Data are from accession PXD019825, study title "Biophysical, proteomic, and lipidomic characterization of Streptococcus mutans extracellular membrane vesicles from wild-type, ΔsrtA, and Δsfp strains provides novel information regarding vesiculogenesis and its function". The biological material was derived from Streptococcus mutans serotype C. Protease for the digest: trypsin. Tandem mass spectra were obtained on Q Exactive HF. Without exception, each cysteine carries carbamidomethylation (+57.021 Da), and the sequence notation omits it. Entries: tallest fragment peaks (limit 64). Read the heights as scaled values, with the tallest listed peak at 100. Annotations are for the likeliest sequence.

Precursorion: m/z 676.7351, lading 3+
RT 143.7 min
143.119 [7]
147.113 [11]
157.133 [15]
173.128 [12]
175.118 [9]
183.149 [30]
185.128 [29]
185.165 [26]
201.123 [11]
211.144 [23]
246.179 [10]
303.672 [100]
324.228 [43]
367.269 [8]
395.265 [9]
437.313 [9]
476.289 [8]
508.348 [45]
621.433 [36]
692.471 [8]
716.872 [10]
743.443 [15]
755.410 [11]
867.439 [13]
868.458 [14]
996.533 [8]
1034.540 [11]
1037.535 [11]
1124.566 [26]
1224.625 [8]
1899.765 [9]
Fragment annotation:
147.11  y1
246.18  y2
173.13  y3++
476.29  y4
867.44  y7
1037.54  y9
1124.57  y10
185.13  b2
395.27  b4
508.35  b5
621.43  b6
157.13  a2
367.27  a4
324.23  IPI internal
437.31  IPIL internal
Potential peptides:
  IAIPILLAVSGLNNYMVVK (99%)
Modifications: none
Elemental formula: C95H162N22O24S
Precursor mass error: -0.9 ppm
Bonds covered: 11 of 18
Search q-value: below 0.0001
Measured neutral mass: 2027.183 Da
Residues whose order the peaks leave open: I1-A2, I3-P4, L7-V9, G11-L12, N13-Y15